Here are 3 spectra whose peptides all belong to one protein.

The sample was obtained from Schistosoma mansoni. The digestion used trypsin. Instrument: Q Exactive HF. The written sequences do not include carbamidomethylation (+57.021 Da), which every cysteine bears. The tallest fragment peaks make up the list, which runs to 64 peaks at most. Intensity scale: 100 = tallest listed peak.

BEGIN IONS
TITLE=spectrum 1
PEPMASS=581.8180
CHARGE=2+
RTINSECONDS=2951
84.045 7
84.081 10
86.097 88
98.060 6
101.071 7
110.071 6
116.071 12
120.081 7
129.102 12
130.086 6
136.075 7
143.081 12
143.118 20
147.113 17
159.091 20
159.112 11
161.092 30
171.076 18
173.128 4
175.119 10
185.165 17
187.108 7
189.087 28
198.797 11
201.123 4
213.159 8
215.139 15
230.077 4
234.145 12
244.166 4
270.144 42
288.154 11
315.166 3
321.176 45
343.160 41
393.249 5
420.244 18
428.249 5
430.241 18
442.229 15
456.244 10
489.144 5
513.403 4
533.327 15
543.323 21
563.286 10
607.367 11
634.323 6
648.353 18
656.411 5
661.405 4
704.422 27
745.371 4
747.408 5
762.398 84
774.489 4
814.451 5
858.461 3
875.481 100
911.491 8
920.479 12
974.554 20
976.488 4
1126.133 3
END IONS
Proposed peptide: TSVLNDLVSSK
Certainty: 99%
Peaks accounted for: [(875.48, "y8"), (86.10, "immonium L/I"), (762.40, "y7"), (321.18, "y3"), (270.14, "b3-H2O"), (343.16, "LND internal"), (161.09, "a2"), (189.09, "b2"), (974.55, "y9"), (420.24, "y4"), (648.35, "y6"), (171.08, "b2-H2O"), (185.17, "VL-CO internal"), (147.11, "y1"), (533.33, "y5"), (442.23, "VLND internal"), (234.15, "y2"), (129.10, "y1-H2O"), (159.11, "SV-CO internal"), (288.15, "b3"), (84.08, "immonium K-NH3"), (456.24, "LNDL internal"), (213.16, "VL internal"), (187.11, "SV internal"), (130.09, "y1-NH3"), (745.37, "y7-NH3"), (230.08, "ND internal"), (858.46, "y8-NH3")]

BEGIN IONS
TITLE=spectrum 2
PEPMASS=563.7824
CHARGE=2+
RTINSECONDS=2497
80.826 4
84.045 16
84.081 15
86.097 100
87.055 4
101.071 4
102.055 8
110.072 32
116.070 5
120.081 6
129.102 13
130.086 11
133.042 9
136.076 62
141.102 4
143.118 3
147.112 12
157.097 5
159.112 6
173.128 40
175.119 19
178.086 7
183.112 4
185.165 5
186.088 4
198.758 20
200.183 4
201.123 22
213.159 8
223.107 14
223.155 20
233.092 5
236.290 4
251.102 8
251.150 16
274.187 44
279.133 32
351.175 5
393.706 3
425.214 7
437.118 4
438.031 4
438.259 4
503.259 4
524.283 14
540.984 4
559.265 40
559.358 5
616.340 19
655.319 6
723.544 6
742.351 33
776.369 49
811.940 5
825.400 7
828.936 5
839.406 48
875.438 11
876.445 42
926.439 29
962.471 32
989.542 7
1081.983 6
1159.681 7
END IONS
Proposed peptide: SLSPSMVSYR
Certainty: 99%
Peaks accounted for: [(86.10, "immonium L/I"), (136.08, "immonium Y"), (839.41, "y7"), (173.13, "a2"), (742.35, "y6"), (926.44, "y8"), (201.12, "b2"), (175.12, "y1"), (524.28, "y4"), (425.21, "y3"), (655.32, "y5"), (183.11, "b2-H2O")]

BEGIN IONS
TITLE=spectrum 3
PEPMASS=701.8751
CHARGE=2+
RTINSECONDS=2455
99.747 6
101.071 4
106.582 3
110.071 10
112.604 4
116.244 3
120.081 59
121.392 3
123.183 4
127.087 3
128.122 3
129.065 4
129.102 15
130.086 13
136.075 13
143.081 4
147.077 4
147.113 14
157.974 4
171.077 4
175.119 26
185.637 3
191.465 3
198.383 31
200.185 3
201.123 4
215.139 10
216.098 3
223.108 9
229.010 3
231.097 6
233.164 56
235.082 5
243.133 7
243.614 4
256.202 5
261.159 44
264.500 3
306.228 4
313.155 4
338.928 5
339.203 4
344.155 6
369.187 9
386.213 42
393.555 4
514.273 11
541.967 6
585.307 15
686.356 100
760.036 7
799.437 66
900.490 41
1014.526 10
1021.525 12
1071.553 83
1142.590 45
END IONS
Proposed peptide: LFAGNTITAQPNR
Certainty: 99%
Peaks accounted for: [(686.36, "y6"), (1071.55, "y10"), (799.44, "y7"), (120.08, "immonium F"), (233.16, "a2"), (1142.59, "y11"), (261.16, "b2"), (386.21, "y3"), (900.49, "y8"), (175.12, "y1"), (585.31, "y5"), (514.27, "y4"), (1014.53, "y9"), (215.14, "TI internal"), (369.19, "y3-NH3"), (344.16, "AGNT internal"), (129.07, "AG internal"), (101.07, "immonium Q"), (216.10, "NT internal")]

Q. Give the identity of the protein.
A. Nucleolar protein 12 (G4VSL0).

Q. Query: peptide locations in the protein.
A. SLSPSMVSYR (282-291), LFAGNTITAQPNR (325-337), TSVLNDLVSSK (545-555).

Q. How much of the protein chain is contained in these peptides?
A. Sequence coverage: 34/765 residues, 4%.